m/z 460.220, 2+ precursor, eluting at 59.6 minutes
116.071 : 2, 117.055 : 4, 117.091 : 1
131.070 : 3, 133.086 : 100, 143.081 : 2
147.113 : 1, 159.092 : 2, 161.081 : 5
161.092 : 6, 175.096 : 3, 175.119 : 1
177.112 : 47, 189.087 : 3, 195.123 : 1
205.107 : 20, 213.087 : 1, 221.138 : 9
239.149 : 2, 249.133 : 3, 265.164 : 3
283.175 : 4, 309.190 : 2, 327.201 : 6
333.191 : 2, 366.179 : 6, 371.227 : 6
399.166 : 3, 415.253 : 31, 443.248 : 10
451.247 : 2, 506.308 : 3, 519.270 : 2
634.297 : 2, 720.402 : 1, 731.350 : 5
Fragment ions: 147.113 -> y1 | 333.191 -> y2 | 519.270 -> y3 | 634.297 -> y4 | 731.350 -> y5 | 366.179 -> y5(2+) | 189.087 -> b2 | 161.092 -> a2 | 159.092 -> immonium W
Candidate peptides: {"TSPDWWK": "90%"}
Mods: none | Molecular formula: C44H58N10O12 | From protein: Tyrosine kinases (A0A0F7SIE6) | Protein's organism: Phaffia rhodozyma | Order not fixed by the main ion series: T1-S2

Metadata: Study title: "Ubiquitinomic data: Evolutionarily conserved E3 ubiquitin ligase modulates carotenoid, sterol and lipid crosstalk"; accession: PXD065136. Sample origin: Phaffia rhodozyma. Sample details: strain: CBS 6938; material: cells; time: 12 h culture; extract: K-ε-GG ubiquitin remnant peptide enrichment. Proteins were digested with trypsin. Instrument: Q Exactive HF-X; fragmentation: HCD.